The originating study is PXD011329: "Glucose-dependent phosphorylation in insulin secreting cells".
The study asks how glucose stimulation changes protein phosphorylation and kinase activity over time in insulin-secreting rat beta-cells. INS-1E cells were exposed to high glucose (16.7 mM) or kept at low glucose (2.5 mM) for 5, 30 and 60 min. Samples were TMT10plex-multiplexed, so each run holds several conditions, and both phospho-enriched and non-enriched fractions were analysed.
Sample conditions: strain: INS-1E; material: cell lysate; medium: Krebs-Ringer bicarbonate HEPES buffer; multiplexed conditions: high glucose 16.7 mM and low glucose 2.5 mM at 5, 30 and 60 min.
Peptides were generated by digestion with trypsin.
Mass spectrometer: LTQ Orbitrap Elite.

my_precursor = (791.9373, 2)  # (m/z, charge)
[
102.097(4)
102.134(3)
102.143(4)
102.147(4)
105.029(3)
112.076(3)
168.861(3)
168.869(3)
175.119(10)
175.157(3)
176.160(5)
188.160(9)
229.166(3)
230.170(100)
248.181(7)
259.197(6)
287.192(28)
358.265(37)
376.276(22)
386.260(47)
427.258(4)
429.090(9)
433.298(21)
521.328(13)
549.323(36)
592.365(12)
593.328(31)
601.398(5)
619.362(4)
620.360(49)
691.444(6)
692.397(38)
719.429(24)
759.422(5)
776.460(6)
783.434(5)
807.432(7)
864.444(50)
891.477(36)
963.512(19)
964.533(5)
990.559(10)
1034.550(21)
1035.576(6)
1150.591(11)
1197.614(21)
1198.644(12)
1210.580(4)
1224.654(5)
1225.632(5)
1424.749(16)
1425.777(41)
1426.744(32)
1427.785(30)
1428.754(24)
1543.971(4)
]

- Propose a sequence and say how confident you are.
  * [+229.1629]-GVYAVGDVC[+57.0215]GK[+229.1629]: high

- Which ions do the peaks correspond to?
  230.170 (cleaved tag); 864.444 (y6); 620.360 (b4); 386.260 (b2); 692.397 (y4); 358.265 (a2); 549.323 (b3); 891.477 (b7); 593.328 (y3); 287.192 (b1); 719.429 (b5); 376.276 (y1); 1197.614 (y9); 1034.550 (y8); 433.298 (y2); 963.512 (y7); 521.328 (a3); 592.365 (a4); 259.197 (a1)

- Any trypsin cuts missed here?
  Zero missed sites.

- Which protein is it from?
  Glutathione reductase (Gsr, P70619), residues 271 to 281.

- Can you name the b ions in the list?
  b1, b2, b3, b4, b5 and b7.